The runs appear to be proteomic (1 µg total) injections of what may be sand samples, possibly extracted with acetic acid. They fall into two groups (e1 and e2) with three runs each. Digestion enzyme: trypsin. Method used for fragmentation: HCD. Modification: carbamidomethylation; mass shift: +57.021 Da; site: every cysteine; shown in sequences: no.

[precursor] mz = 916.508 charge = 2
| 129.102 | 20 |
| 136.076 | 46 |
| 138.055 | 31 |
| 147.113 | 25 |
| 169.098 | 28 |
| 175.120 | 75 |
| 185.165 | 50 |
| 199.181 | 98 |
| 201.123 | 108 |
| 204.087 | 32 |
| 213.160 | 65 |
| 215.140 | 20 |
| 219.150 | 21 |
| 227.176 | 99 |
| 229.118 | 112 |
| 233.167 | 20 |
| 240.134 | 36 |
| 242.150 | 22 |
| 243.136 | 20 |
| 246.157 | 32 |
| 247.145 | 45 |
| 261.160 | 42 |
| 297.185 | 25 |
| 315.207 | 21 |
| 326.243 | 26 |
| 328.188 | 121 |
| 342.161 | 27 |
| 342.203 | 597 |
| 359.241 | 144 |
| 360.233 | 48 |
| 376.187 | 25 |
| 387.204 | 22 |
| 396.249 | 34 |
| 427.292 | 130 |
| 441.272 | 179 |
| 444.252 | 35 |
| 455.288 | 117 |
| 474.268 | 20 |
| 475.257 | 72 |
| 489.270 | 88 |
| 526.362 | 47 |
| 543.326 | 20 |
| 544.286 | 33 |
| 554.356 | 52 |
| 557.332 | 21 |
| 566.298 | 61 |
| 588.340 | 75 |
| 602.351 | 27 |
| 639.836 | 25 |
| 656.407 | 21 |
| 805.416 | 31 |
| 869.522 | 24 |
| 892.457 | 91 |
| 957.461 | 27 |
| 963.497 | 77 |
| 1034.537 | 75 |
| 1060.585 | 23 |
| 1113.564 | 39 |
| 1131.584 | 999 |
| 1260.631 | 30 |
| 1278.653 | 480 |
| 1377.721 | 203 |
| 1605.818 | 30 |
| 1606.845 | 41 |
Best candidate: LLDIVFPAASTMVDIAR [0.99]
PTMs: none
Matched intensity: 81%
Cleavages seen: 12 of 16
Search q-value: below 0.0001
Order not fixed by the main ion series: S10-V13
What each peak is:
| m/z | ion |
|---|---|
| 1131.584 | y11 |
| 342.203 | b3 |
| 1278.653 | y12 |
| 1377.721 | y13 |
| 441.272 | int(LDIV) |
| 359.241 | y3 |
| 427.292 | a4 |
| 328.188 | int(DIV) |
| 455.288 | b4 |
| 229.118 | int(LD) |
| 201.123 | int(LD-28) |
| 227.176 | b2 |
| 199.181 | a2 |
| 892.457 | y8 |
| 963.497 | y9 |
| 175.120 | y1 |
| 1034.537 | y10 |
| 475.257 | int(DIVF) |
| 213.160 | int(IV) |
| 566.298 | y11^2+ |
| 554.356 | b5 |
| 185.165 | int(IV-28) |
| 526.362 | a5 |
| 247.145 | int(VF) |
| 240.134 | int(PAA) |
| 246.157 | y2 |
| 169.098 | int(PA) |
| 639.836 | y12^2+ |
| 869.522 | b8 |
| 387.204 | int(FPAA) |
| 219.150 | int(VF-28) |
| 474.268 | y4 |